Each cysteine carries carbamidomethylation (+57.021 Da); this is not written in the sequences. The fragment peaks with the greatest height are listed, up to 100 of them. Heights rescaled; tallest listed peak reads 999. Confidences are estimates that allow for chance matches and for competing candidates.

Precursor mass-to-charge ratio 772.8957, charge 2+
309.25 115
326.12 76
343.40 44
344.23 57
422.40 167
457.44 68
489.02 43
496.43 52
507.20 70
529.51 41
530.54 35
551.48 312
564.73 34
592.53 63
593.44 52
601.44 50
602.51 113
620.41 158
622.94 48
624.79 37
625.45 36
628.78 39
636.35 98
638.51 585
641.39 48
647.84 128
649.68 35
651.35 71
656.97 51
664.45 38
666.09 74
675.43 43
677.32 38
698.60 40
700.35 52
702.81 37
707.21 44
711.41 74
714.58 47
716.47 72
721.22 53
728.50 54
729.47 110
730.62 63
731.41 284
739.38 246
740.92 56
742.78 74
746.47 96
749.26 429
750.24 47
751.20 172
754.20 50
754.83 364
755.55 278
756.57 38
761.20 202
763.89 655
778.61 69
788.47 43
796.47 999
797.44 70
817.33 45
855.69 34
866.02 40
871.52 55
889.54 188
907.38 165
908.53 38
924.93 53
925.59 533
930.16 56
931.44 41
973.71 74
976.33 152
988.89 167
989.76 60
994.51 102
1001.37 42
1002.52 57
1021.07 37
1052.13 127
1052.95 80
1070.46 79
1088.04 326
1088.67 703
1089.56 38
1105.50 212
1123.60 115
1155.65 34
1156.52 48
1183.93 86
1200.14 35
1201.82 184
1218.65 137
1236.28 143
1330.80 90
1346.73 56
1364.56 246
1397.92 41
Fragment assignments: 309.25 is y2, 326.12 is b3-H2O, 344.23 is b3, 422.40 is y3, 457.44 is b4, 551.48 is y4, 602.51 is b5-H2O, 620.41 is b5, 638.51 is y5, 731.41 is b6-H2O, 739.38 is y6, 749.26 is b6, 750.24 is b6 13C, 763.89 is precursor-H2O 2+, 788.47 is b7-H2O, 796.47 is y7, 797.44 is y7 13C, 889.54 is b8-H2O, 907.38 is b8, 925.59 is y8, 994.51 is b9, 1088.67 is y9, 1089.56 is y9 13C, 1105.50 is b10-H2O, 1123.60 is b10, 1201.82 is y10, 1218.65 is b11-H2O, 1330.80 is y11, 1346.73 is b12-H2O, 1364.56 is b12
Proposed sequence: ITEIYEGTSEIQR[+6.0201]
Estimated confidence: 0.99
Also possible: none
Molecular formula: C60[13C]6H107N17O25; Calculated mass: 1543.7825 Da; Precursor error: -3.7 ppm; Matched intensity: 58%; Protein's organism: Mus musculus; Measured neutral mass: 1543.777 Da; Residues the ladder does not order: I1-T2

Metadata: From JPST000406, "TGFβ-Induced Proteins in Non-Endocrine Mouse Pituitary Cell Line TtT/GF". Organism: Mus musculus. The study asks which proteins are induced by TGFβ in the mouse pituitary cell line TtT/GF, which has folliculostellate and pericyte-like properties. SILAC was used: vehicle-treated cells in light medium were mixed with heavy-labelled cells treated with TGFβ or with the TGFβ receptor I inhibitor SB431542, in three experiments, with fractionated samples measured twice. Sample conditions: strain: TtT/GF; material: cultured cells; silac mix: vehicle (light) and TGFβ (heavy); fraction: fraction 3. Enzymatic digestion was performed using trypsin. Analysis was carried out on LTQ Orbitrap. Fragment m/z values are accurate only to about 0.5.